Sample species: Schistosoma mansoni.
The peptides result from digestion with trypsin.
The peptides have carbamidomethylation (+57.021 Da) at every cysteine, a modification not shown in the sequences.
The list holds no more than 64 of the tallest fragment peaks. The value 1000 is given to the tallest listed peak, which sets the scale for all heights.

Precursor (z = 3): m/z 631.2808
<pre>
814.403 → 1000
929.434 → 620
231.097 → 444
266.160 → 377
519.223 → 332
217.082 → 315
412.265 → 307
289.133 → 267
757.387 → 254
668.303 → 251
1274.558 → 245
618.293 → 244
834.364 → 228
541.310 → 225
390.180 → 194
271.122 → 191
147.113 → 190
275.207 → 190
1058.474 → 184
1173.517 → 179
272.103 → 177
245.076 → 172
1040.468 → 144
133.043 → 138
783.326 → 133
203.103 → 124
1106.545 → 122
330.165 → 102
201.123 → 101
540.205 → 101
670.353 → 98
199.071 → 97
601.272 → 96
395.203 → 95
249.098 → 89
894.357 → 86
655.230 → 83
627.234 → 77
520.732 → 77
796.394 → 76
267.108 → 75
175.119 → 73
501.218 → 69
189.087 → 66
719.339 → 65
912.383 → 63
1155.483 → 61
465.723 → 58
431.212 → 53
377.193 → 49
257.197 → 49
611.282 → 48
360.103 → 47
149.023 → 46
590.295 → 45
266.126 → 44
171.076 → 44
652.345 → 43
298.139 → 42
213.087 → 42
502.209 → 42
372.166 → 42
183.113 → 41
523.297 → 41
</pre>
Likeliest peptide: CKTEVTDEDGSEEHKK [99%]
PTMs: only the fixed ones
Calculated monoisotopic mass: 1890.8265 Da
Mass error: -3.1 ppm
Intensity explained: 85%
Bond coverage: 14 of 15
Protein match: Putative gelsolin (G4VIJ1)
Protein's organism: Schistosoma mansoni
Order taken from the database: C1-K2
Fragment annotation:
133.043	a1
147.113	y1
183.113	int(VT-H2O)
189.087	int(TD-CO)
199.071	int(TD-H2O)
201.123	int(VT)
203.103	int(TE-CO)
213.087	int(TE-H2O)
217.082	int(TD)
231.097	int(TE)
245.076	int(DE)
249.098	int(EH-H2O)
257.197	y2-H2O
266.160	int(HK)
267.108	int(EH)
271.122	b2-H2O
272.103	b2-NH3
275.207	y2
289.133	b2
330.165	int(TEV)
360.103	int(DED)
372.166	b3-H2O
377.193	int(EHK-H2O)
390.180	b3
395.203	int(EHK)
412.265	y3
431.212	int(TEVT)
501.218	b4-H2O
519.223	b4
520.732	y9-H2O²⁺
523.297	y4-H2O
541.310	y4
590.295	a5
601.272	b5-NH3
618.293	b5
652.345	y5-H2O
670.353	y5
719.339	b6
757.387	y6
796.394	y7-H2O
814.403	y7
834.364	b7
929.434	y8
1040.468	y9-H2O
1058.474	y9
1155.483	y10-H2O
1274.558	y11